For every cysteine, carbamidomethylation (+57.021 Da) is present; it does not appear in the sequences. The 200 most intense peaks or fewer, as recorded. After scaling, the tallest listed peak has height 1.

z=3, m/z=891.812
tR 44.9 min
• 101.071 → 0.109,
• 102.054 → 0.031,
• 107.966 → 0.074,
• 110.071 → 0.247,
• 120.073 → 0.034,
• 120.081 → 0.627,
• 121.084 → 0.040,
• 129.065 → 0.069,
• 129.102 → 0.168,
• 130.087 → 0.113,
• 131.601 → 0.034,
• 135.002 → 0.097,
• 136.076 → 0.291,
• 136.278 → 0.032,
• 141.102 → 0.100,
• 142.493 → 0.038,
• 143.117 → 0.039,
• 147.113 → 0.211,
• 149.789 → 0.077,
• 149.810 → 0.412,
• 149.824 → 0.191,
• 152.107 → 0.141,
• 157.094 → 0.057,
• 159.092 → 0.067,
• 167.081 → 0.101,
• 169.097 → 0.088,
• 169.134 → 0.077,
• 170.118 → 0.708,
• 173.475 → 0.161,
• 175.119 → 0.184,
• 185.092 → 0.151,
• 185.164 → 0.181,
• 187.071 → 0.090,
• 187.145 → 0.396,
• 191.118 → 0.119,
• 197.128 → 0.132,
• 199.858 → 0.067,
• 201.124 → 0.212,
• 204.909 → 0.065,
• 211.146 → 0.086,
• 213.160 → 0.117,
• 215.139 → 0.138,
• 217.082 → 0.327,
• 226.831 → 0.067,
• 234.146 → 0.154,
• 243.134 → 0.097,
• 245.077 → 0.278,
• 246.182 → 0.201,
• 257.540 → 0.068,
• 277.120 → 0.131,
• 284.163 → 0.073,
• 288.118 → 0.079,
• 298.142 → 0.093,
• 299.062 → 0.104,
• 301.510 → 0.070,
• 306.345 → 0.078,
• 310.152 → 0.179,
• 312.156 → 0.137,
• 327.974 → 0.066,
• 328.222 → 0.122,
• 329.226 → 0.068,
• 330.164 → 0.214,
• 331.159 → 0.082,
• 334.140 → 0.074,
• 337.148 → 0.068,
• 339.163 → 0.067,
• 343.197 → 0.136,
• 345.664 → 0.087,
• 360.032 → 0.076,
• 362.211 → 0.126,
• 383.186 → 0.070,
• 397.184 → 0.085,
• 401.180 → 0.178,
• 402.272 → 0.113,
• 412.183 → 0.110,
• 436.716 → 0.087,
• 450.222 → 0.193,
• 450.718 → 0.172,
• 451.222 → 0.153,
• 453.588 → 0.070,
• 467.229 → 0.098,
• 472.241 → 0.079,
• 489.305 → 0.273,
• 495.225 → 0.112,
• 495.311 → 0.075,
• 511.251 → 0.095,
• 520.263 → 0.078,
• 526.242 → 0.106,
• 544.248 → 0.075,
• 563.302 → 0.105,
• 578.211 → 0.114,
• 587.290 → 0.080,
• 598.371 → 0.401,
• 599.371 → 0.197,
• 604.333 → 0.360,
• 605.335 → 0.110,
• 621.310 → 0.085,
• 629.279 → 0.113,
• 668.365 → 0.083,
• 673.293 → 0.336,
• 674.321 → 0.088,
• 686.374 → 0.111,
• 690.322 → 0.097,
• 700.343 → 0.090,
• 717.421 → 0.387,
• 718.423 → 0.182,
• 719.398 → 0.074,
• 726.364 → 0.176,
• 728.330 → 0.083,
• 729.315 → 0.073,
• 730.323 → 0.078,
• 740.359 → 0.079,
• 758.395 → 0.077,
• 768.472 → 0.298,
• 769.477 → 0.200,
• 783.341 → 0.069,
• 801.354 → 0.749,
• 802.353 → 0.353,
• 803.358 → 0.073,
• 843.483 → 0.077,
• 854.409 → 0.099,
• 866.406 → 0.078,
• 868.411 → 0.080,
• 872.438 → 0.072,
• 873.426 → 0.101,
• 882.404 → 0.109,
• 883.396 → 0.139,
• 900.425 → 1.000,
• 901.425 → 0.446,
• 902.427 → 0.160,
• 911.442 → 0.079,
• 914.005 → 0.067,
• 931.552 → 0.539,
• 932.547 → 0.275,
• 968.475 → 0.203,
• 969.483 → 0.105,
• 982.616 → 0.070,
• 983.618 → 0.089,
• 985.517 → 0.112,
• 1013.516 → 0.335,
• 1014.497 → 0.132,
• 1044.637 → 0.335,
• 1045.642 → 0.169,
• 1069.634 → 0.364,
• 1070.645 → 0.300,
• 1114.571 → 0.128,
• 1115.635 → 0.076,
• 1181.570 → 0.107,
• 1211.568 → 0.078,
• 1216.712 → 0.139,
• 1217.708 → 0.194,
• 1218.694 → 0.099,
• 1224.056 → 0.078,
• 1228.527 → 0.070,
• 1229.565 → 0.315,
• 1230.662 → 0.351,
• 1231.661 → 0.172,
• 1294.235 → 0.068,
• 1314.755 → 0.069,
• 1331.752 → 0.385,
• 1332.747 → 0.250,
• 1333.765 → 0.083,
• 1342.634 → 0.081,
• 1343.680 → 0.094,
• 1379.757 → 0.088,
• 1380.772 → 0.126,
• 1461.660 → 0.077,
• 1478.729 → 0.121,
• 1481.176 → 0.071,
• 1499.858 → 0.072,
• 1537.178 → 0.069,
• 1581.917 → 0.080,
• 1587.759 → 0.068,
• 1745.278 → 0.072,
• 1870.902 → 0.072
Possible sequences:
1. TAHSFEQVLTDITDAIK(+86.04)LDSGVVK (0.90)
Elemental formula: C118H193N29O41; Monoisotopic mass: 2672.3909 Da; Matched intensity: 47%; Bonds covered: 18 of 23; Neutral mass: 2672.414 Da; Stretches of unproven order: T1-H3, T13-A15, G21-V22
Peak labels:
Q immonium	101.071
E immonium	102.054
H immonium	110.071
F immonium	120.081
F immonium isotope	121.084
y1-18	129.102
y1-17	130.087
y1	147.113
internal VL-28	185.164
internal DA	187.071
internal LT-28	187.145
internal LT-18	197.128
internal VL	213.160
internal LT	215.139
internal TD	217.082
y2	246.182
internal FE	277.120
internal TDA	288.118
b3	310.152
y3-17	328.222
b6^2+	337.148
internal SGVV	343.197
b4	397.184
b7^2+	401.180
y4	402.272
b8^2+	450.718
b8^2+ isotope	451.222
y5	489.305
b5-18	526.242
b5	544.248
y6	604.333
y6 isotope	605.335
b6	673.293
y7	717.421
y7 isotope	718.423
b7-18	783.341
b7	801.354
b7 isotope	802.353
b7 2nd isotope	803.358
b8-18	882.404
b8-17	883.396
b8	900.425
b8 isotope	901.425
b8 2nd isotope	902.427
y8	931.552
y8 isotope	932.547
a9	985.517
b9	1013.516
y9	1044.637
y9 isotope	1045.642
b10	1114.571
b11-18	1211.568
b11	1229.565
y12	1331.752
y12 isotope	1332.747

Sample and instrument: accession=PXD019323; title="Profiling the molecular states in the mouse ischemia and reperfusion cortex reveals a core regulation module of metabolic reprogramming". Source organism: Mus musculus. The protein sample was treated with trypsin for digestion. Fragment spectra were generated by HCD and measured on Q Exactive Plus.